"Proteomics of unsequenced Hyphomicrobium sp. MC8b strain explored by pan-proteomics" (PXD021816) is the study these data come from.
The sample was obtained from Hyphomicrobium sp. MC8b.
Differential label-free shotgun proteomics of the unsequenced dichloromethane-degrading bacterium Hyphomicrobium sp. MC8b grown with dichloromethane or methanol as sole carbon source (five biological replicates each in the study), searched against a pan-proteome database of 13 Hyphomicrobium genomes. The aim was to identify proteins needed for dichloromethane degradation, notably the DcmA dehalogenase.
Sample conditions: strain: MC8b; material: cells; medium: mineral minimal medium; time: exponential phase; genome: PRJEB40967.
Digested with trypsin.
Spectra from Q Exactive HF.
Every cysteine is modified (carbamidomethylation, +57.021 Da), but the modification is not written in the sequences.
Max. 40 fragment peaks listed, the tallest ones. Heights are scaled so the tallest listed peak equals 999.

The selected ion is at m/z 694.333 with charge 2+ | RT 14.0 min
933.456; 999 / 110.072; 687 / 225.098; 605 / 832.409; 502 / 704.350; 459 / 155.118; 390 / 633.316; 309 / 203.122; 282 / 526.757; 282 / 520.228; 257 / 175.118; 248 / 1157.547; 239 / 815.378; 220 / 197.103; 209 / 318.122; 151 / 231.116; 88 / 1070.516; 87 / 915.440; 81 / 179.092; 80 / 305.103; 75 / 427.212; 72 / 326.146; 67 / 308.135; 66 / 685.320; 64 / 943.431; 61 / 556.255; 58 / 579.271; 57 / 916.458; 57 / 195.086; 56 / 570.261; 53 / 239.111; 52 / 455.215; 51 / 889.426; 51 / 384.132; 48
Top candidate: VMSHTQALGQCR (99%)
Elemental formula: C55H94N20O18S2 | Monoisotopic mass: 1386.6496 Da | Explained intensity: 86% | Bond coverage: 8 of 11 | Neutral mass: 1386.651 Da | Stretches of unproven order: V1-M2, G9-C11
Fragment annotation: 110.072 immonium H, 175.118 y1, 197.103 SH-CO internal, 203.122 a2, 225.098 SH internal, 231.116 b2, 239.111 HT internal, 308.135 SHT-H2O internal, 318.122 y2-NH3, 326.146 SHT internal, 520.228 y4, 526.757 y9-H2O++, 556.255 b5, 579.271 y10++, 633.316 y5, 685.320 precursor-H2O++, 704.350 y6, 815.378 y7-NH3, 832.409 y7, 915.440 y8-H2O, 933.456 y8, 1070.516 y9, 1157.547 y10